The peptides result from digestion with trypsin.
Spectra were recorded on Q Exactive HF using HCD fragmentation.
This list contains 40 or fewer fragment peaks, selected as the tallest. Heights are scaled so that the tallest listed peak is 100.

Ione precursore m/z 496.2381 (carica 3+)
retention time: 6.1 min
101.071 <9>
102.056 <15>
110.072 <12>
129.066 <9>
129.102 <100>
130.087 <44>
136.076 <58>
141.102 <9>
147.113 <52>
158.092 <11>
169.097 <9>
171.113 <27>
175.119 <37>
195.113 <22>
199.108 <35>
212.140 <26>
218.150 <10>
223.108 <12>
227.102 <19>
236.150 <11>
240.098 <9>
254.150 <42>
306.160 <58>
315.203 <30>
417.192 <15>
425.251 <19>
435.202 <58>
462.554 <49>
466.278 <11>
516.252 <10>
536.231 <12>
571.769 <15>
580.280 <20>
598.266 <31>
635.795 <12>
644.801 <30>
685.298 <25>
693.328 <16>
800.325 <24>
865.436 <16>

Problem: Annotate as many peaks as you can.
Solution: 129.102 (y1-H2O) | 147.113 (y1) | 462.554 (y12+++) | 130.087 (y1-NH3) | 199.108 (b2) | 644.801 (y11++) | 315.203 (y3) | 171.113 (a2) | 580.280 (y10++) | 693.328 (y12++) | 571.769 (y10-NH3++) | 102.056 (imm E) | 536.231 (b9++) | 635.795 (y11-H2O++) | 218.150 (y2) | 516.252 (y9++) | 101.071 (imm Q)

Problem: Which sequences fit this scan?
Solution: TPEQC[Carbamidomethyl]DRPSTPAK (99%)